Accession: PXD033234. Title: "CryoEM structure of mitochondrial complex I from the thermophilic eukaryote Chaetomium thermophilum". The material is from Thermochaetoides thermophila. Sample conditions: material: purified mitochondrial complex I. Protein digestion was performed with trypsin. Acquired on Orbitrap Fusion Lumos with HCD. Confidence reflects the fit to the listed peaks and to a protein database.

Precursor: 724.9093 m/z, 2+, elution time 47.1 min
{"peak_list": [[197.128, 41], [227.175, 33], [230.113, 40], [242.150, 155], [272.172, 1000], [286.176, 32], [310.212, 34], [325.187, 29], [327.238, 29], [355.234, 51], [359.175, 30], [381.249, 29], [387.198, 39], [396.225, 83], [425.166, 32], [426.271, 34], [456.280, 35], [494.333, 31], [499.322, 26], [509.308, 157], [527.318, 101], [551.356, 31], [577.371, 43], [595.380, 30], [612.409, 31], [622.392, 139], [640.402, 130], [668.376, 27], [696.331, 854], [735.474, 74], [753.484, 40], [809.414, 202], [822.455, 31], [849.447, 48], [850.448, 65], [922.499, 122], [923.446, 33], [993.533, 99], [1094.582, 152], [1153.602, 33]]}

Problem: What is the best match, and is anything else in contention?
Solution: {"GALLTALLPPDDPR": "99%"}

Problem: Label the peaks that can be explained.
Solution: {"y2": 272.172, "y3": 387.198, "y6": 696.331, "y7": 809.414, "y8": 922.499, "y9": 993.533, "y10": 1094.582, "b3": 242.150, "b4": 355.234, "b5": 456.280, "b6": 527.318, "b7": 640.402, "b8": 753.484, "b6-H2O": 509.308, "b7-H2O": 622.392, "b8-H2O": 735.474, "a4": 327.238, "a6": 499.322, "a7": 612.409, "LL internal": 227.175, "LTA internal": 286.176, "PPDD internal": 425.166}

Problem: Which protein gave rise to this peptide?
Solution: Carbohydrate kinase PfkB domain-containing protein (CTHT_0054230, G0SBN7, Chaetomium thermophilum), residues 702 to 715.

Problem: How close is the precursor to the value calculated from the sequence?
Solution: Expected m/z 724.9090; deviation +0.4 ppm.

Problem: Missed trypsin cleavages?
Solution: Count: 0.

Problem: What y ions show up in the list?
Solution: y2, y3, y6, y7, y8, y9 and y10.